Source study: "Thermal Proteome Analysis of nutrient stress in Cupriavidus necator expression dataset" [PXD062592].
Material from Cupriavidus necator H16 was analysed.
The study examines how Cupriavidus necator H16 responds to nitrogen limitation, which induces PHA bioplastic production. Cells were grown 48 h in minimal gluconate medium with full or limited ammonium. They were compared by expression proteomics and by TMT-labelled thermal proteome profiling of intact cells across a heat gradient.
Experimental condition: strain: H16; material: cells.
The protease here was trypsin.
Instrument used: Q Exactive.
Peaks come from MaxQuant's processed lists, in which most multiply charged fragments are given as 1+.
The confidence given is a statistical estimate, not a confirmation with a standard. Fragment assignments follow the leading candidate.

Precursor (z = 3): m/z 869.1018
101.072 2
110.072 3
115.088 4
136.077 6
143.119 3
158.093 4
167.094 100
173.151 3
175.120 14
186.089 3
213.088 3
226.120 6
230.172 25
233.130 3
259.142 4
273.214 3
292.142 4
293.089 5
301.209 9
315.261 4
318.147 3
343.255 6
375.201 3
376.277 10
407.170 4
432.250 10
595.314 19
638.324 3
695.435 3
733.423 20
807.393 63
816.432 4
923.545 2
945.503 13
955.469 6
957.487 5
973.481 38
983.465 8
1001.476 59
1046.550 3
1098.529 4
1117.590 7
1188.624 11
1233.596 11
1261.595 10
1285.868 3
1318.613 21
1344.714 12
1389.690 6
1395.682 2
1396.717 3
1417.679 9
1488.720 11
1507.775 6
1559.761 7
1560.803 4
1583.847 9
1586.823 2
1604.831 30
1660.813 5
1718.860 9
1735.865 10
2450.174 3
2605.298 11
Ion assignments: 175.120 y1 +R; 733.423 y7; 945.503 y9 +PD; 1046.550 y10 +T; 1117.590 y11 +A; 1188.624 y12 +A; 1344.714 y14 +GV; 1507.775 y15 +Y; 1604.831 y16 +P; 301.209 b1 +[+229.1629]-A; 432.250 b2 +M; 595.314 b3 +Y; 807.393 b5 +PD; 1001.476 b6 +H[+57.0215]; 1098.529 b7 +P; 1261.595 b8 +Y; 1318.613 b9 +G; 1417.679 b10 +V; 1488.720 b11 +A; 1559.761 b12 +A; 1660.813 b13 +T; 158.093 y1-17; 259.142 y2-17; 1586.823 y16-18; 983.465 b6-18; 273.214 a1; 973.481 a6; 1233.596 a8; 1389.690 a10; 2605.298 p; 213.088 internal PD; 292.142 internal H[+57.0215]P; 318.147 internal PYG; 407.170 internal PDH[+57.0215]; 110.072 H immonium; 136.077 Y immonium; 230.172 cleaved tag
Likeliest peptide: [+229.1629]-AMYPDH[+57.0215]PYGVAATPDSVASITR [very likely]
Modified residues: a TMT 6/10/11-plex tag on the N-terminus and carbamidomethylation on H6 | Theoretical neutral mass: 2604.2845 Da | Explained intensity: 69% | Cleavages seen: 14 of 21 | Protein: Insulinase family protein (H16_A0365, Q0KEQ5) | Position in protein: 188-209 | Observed mass: 2604.284 Da